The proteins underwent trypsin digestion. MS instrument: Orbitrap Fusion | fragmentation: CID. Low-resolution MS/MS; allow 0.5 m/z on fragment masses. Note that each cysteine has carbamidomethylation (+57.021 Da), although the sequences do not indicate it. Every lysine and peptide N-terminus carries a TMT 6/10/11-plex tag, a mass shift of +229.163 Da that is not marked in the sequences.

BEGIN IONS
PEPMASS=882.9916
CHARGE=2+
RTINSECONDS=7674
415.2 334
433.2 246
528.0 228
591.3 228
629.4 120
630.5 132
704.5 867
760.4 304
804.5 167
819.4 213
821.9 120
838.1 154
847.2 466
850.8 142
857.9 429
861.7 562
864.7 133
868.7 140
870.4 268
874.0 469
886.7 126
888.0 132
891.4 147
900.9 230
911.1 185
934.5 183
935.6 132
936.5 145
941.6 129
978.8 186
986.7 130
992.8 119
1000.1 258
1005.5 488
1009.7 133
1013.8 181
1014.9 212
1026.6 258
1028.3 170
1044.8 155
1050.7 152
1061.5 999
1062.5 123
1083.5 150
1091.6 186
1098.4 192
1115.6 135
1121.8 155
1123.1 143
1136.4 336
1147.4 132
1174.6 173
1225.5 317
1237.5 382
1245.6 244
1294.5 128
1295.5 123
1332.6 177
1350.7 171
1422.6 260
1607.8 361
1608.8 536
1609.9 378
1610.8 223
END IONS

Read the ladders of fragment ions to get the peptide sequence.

The precursor is at m/z 882.9916, its charge is 2+, and its neutral mass is 1763.969 Da.

We read the y series from the C-terminus, starting from water plus a proton (19.018):
y2 433.2: +414.2 = maybe G + K(+229.16); order not shown
y4 591.3: +158.1 = maybe A + S, or G + T; order not shown
y5 704.5: +113.2 = L/I
y6 819.4: +114.9 = D
y7 1005.5: +186.1 = W
y8 1136.4: +130.9 = M
y9 1237.5: +101.1 = T
y10 1350.7: +113.2 = L/I
MH+ minus the last y ion: 414.3 = maybe A + N, or G + Q, after taking off the terminal +229.16; order not shown

Here is the b series, read from the N-terminus and starting from a proton (1.007):
b2 415.2: +414.2 = maybe A + N, or G + Q, after taking off the terminal +229.16; order not shown
b4 629.4: +214.2 = maybe D + V, or L/I + T; order not shown
b5 760.4: +131.0 = M
b7 1061.5: +301.1 = maybe D + W; order not shown
b8 1174.6: +113.1 = L/I
b9 1245.6: +71.0 = A
b10 1332.6: +87.0 = S
Step from the last b ion to MH+ less water: 414.4 = maybe G + K(+229.16); order not shown

These steps get as far as {414.2}LTMWDLAS{414.2}, leaving the gaps open. Each L may be isoleucine.

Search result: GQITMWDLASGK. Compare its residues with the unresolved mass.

(tmt)-GQ accounts for the 414.2 gap (calc. 414.243).
GK(tmt) accounts for the 414.2 gap (calc. 414.279).
Peptide mass: 1763.965 Da (calculated).

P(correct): 99%
Fragment ions:
b(2) 415.2
y(2) 433.2
y(4) 591.3
b(4) 629.4
y(5) 704.5
b(5) 760.4
y(6) 819.4
parent-18(2+) 874.0
y(7) 1005.5
b(7) 1061.5
b(7) isotope 1062.5
y(8) 1136.4
b(8) 1174.6
y(9) 1237.5
b(9) 1245.6
b(10) 1332.6
y(10) 1350.7